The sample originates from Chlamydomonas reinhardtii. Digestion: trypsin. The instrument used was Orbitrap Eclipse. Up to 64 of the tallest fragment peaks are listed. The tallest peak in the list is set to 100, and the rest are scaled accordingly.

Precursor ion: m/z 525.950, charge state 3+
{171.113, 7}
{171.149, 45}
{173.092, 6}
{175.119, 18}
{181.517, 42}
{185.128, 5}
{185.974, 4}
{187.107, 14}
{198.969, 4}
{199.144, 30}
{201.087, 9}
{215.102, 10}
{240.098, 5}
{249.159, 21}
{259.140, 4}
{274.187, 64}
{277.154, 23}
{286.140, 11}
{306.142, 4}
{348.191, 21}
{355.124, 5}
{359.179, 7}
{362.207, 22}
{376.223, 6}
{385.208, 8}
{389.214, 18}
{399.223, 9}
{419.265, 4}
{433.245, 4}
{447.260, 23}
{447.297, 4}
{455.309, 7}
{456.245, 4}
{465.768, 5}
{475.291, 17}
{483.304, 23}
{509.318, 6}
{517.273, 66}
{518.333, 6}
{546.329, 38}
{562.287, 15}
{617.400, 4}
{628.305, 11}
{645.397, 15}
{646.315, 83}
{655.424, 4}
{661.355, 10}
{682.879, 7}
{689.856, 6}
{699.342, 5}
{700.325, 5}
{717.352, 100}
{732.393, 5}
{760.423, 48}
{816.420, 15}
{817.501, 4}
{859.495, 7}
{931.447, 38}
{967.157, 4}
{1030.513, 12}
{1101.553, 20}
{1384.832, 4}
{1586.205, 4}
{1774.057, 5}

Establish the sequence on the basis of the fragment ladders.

The neutral mass of the precursor (m/z 525.950, 3+) is 1574.828 Da.

Starting from water plus a proton (19.018), the y series reads from the C-terminus:
y1 175.119: +156.101 = R
y2 274.187: +99.068 = V
y3 389.214: +115.027 = D
y4 517.273: +128.059 = Q
y5 646.315: +129.042 = E
y6 717.352: +71.037 = A
y7 816.420: +99.068 = V
y8 931.447: +115.027 = D
y9 1030.513: +99.066 = V
y10 1101.553: +71.040 = A
What remains between the final y ion and the whole peptide (MH+)? 474.28 = residues not identified by this step

b series, N-terminal end first, starting from the mass of a proton (1.007):
b2 199.144: +198.137 = a mass that would fit V + V
b3 362.207: +163.063 = Y
b4 475.291: +113.084 = L/I
b5 546.329: +71.038 = A
b6 645.397: +99.068 = V
b7 760.423: +115.026 = D
b8 859.495: +99.072 = V

Combined: (198.137 Da)YLAVDVAEQDVR. These steps give only the mass of each gap. Any L could be I.

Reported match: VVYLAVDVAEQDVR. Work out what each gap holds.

- VV: calculated 198.137, observed 198.137
The peptide's calculated mass is 1574.830 Da.

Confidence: almost certain, 99%
Fragment ions:
171.113	AV internal
171.149	a2
173.092	AE-CO internal
175.119	y1
185.128	LA internal
187.107	VD-CO internal
199.144	b2
201.087	AE internal
215.102	VD internal
249.159	YL-CO internal
259.140	y4^2
274.187	y2
277.154	YL internal
286.140	AVD internal
348.191	YLA internal
359.179	y6^2
362.207	b3
376.223	VYL internal
385.208	AVDV internal
389.214	y3
399.223	LAVD internal
447.260	VYLA internal
447.297	a4
475.291	b4
517.273	y4
518.333	a5
546.329	b5
617.400	a6
628.305	y5-H2O
645.397	b6
646.315	y5
699.342	y6-H2O
700.325	y6-NH3
717.352	y6
760.423	b7
816.420	y7
859.495	b8
931.447	y8
1030.513	y9
1101.553	y10